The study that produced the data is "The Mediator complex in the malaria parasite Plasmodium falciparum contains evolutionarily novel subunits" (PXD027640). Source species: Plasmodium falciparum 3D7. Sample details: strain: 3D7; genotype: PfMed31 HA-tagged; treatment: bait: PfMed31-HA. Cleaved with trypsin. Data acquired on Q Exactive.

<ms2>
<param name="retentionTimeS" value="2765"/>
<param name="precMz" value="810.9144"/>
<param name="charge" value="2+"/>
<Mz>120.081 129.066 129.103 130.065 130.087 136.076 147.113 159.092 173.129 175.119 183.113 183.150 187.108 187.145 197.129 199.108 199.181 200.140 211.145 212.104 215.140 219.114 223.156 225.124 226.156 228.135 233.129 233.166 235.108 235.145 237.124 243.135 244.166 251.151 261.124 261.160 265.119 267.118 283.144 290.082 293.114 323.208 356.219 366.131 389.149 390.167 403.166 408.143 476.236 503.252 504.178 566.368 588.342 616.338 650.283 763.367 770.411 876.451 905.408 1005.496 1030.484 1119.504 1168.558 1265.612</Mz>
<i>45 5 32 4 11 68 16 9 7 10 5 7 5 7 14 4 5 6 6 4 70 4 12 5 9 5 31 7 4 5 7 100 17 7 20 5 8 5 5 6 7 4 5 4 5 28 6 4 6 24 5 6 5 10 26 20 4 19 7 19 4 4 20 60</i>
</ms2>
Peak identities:
147.11: y1 +K
476.24: y4 +DVD
650.28: y5 +C[Propionamide]
763.37: y6 +L
876.45: y7 +L
1005.50: y8 +E
503.25: y8++
1168.56: y9 +Y
1265.61: y10 +P
243.14: b2 +LE
356.22: b3 +L
616.34: b5 +PY
129.10: y1-H2O
130.09: y1-NH3
225.12: b2-H2O
215.14: a2
588.34: a5
183.15: internal LP-CO
211.15: internal LP
233.13: internal PY-CO
261.12: internal PY
265.12: internal YE-CO
290.08: internal C[Propionamide]D
293.11: internal YE
389.15: internal C[Propionamide]DV
390.17: internal PYE
403.17: internal LC[Propionamide]D
504.18: internal C[Propionamide]DVD
136.08: imm(Y)
Likeliest peptide: LELPYELLC[Propionamide]DVDK (confidence 0.90)
Modified residues: propionamide on C9 | Chemical formula: C73H117N15O24S | Precursor error: +1.6 ppm | Matched intensity: 71% | Bond coverage: 9 of 12 | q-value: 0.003 | Taxon: Plasmodium falciparum | Order not shown by the fragments: L1-E2, D10-D12